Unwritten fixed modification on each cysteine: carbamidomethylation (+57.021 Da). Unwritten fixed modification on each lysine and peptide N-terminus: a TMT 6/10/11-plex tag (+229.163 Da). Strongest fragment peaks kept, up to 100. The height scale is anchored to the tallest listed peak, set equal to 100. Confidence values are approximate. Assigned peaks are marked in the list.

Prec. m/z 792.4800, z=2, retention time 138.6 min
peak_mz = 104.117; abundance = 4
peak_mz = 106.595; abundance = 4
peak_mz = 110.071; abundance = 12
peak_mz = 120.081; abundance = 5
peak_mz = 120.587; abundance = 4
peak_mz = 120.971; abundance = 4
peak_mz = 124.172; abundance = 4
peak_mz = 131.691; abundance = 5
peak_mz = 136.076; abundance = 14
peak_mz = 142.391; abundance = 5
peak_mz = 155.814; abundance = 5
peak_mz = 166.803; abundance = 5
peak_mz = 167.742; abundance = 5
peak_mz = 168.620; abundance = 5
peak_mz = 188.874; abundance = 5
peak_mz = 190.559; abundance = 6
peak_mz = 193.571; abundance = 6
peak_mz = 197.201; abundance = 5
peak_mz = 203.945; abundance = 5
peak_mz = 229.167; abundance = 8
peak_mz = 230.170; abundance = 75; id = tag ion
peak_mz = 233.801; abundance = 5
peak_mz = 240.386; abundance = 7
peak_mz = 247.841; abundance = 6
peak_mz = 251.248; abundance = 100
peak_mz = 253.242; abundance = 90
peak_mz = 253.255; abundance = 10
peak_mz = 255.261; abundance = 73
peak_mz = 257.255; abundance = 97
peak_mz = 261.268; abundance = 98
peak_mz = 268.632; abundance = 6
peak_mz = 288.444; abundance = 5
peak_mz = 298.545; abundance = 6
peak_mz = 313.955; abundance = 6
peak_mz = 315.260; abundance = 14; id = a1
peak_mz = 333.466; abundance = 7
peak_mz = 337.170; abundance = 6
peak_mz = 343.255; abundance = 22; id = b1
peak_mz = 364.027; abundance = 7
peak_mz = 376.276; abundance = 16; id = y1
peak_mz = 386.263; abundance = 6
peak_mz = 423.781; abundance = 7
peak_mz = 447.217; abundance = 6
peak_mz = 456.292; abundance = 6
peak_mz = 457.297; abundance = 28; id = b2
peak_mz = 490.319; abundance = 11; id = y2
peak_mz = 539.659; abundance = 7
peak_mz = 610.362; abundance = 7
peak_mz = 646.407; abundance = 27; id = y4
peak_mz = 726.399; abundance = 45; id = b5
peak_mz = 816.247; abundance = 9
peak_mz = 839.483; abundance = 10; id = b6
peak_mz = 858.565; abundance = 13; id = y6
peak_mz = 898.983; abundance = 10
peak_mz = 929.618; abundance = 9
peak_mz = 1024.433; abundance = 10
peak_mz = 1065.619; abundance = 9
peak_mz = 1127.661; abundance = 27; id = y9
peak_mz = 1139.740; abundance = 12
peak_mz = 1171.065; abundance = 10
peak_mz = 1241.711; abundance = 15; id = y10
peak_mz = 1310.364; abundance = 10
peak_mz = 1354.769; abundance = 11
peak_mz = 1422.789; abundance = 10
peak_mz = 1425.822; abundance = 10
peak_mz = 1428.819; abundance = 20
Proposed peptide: LNPGDLVGVNK (99%)
Modifications: only the fixed ones | Monoisotopic mass: 1582.9448 Da | Precursor error: +0.4 ppm | Bond coverage: 7 of 10 | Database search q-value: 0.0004 | From protein: 26S proteasome regulatory subunit T5 (MGAL_10B045249, A0A8B6BI87) | Protein positions: 134-144 | Protein's organism: Mytilus galloprovincialis | Residues the ladder does not order: P3-D5, G8-V9

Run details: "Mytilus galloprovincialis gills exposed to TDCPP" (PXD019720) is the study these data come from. The biological source of the sample is Mytilus galloprovincialis. Sample conditions: run type: fraction series; material: gills; mixed conditions: control, solvent control (acetone) and TDCPP 10 µg/L at 7 and 28 days; extract: high pH reversed-phase peptide fraction; fraction: fraction 6. The enzyme used for digestion was trypsin. Mass spectrometer: LTQ Orbitrap Elite.